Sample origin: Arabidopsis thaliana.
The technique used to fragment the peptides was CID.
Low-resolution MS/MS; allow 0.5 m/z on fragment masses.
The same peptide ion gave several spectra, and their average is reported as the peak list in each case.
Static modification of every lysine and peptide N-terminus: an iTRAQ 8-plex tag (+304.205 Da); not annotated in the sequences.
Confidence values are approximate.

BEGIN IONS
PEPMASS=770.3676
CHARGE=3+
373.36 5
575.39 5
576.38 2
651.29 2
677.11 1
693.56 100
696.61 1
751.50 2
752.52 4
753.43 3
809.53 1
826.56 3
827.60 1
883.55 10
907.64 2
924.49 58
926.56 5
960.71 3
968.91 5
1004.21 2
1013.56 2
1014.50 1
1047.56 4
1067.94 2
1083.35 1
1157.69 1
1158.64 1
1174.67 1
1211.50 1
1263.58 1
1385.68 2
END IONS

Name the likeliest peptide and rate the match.
TGMGTGDPNQYGNHSDVVR
ID confidence: 99%
Close rivals: none close

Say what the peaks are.
  373.36 y3
  575.39 y5
  693.56 y12++
  752.52 b5
  826.56 y7
  827.60 y7 isotope
  883.55 y8
  924.49 b7
  968.91 b16++
  1067.94 b18++
  1174.67 y10
  1385.68 y12